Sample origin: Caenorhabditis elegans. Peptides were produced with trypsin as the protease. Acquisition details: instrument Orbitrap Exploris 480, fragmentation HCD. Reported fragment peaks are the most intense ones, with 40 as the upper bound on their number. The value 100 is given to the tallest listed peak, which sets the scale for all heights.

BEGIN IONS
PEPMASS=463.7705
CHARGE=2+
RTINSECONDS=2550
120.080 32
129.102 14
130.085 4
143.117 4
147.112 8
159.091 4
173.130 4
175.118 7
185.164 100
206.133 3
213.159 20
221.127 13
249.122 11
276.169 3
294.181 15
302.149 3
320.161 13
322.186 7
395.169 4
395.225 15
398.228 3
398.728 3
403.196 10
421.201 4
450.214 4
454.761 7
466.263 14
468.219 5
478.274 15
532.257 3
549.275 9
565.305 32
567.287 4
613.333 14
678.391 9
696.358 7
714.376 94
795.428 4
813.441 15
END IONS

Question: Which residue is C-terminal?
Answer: K = lysine.

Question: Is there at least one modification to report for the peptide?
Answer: No, nothing to report.

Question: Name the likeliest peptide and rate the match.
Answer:
- LVTFATFK, probability 99%

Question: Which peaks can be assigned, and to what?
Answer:
F immonium: 120.080
y1-H2O: 129.102
y1-NH3: 130.085
y1: 147.112
a2: 185.164
b2: 213.159
int TF-CO: 221.127
int TF: 249.122
y2-H2O: 276.169
y2: 294.181
int TFA-H2O: 302.149
int TFA: 320.161
y3: 395.225
y7-H2O 2+: 398.228
parent-H2O 2+: 454.761
y4: 466.263
y5: 613.333
y6-H2O: 696.358
y6: 714.376
y7-H2O: 795.428
y7: 813.441

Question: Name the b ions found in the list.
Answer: b2.

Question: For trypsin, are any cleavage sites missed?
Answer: No site was missed.

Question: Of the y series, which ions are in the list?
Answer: y1, y2, y3, y4, y5, y6 and y7.